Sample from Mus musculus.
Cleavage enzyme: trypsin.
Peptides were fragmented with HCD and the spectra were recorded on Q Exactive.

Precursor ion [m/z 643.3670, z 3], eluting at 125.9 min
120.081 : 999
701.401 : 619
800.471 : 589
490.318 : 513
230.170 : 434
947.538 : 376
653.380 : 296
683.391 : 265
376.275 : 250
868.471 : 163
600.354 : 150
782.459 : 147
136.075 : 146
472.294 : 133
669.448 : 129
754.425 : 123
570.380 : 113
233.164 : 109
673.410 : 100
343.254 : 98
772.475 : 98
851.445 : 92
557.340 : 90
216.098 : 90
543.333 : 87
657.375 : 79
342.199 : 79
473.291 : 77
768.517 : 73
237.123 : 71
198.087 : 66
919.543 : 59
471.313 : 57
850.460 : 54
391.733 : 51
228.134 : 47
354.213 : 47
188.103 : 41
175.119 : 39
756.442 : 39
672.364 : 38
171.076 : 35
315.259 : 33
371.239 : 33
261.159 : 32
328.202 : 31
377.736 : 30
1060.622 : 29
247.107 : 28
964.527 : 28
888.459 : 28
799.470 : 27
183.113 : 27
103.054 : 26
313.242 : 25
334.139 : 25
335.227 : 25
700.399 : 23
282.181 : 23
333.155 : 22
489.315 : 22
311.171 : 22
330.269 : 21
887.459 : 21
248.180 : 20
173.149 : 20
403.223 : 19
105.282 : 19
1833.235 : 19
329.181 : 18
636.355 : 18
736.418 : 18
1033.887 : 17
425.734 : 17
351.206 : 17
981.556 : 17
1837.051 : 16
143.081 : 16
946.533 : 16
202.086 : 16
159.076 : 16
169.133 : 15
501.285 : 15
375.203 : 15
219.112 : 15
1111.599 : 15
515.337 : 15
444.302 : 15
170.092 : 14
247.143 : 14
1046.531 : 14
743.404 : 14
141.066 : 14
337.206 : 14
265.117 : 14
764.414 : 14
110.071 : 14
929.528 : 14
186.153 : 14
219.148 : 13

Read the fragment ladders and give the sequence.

The precursor at m/z 643.3670 with charge 3+ has a neutral mass of 1927.079 Da.

With water plus a proton (19.018) as the starting point, the y ladder from the C-terminus reads:
y1 376.275: +357.257 = K(+229.16)
y2 490.318: +114.043 = N
y3 653.380: +163.062 = Y
y4 754.425: +101.045 = T
y5 868.471: +114.046 = N
y6 981.556: +113.085 = L/I
Between the last y ion and the whole peptide (MH+): 946.53 = residues not identified by this step

b fragments, read from the N-terminus, starting with one proton (1.007):
b1 343.254: +342.247 = L/I with the terminal +229.16
b2 472.294: +129.040 = E
b3 543.333: +71.039 = A
b4 600.354: +57.021 = G
b5 701.401: +101.047 = T
b6 800.471: +99.070 = V
b7 947.538: +147.067 = F
b8 1060.622: +113.084 = L/I

The match is [+229.1629]-LEAGTVFINTYNK[+229.1629] (calculated mass 1927.082 Da). The masses do not tell L from I, so that choice is not read from the ladders.

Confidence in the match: secure, 99%
Fragment annotation: 120.081 [imm(F)]; 136.075 [imm(Y)]; 141.066 [internal GT-H2O]; 159.076 [internal GT]; 188.103 [internal NT-CO]; 198.087 [internal NT-H2O]; 216.098 [internal NT]; 219.148 [internal VF-CO]; 228.134 [internal IN]; 230.170 [intact tag]; 233.164 [internal FI-CO]; 237.123 [internal TY-CO]; 247.107 [internal TY-H2O]; 247.143 [internal VF]; 261.159 [internal FI]; 265.117 [internal TY]; 311.171 [internal INT-H2O]; 315.259 [a(1)]; 329.181 [internal INT]; 343.254 [b(1)]; 375.203 [internal FIN]; 376.275 [y(1)]; 425.734 [y(5)-H2O++]; 444.302 [a(2)]; 472.294 [b(2)]; 473.291 [y(2)-NH3]; 490.318 [y(2)]; 515.337 [a(3)]; 543.333 [b(3)]; 600.354 [b(4)]; 636.355 [y(3)-NH3]; 653.380 [y(3)]; 673.410 [a(5)]; 683.391 [b(5)-H2O]; 701.401 [b(5)]; 736.418 [y(4)-H2O]; 754.425 [y(4)]; 772.475 [a(6)]; 782.459 [b(6)-H2O]; 800.471 [b(6)]; 850.460 [y(5)-H2O]; 851.445 [y(5)-NH3]; 868.471 [y(5)]; 919.543 [a(7)]; 929.528 [b(7)-H2O]; 947.538 [b(7)]; 964.527 [y(6)-NH3]; 981.556 [y(6)]; 1060.622 [b(8)]; 1111.599 [y(7)-NH3]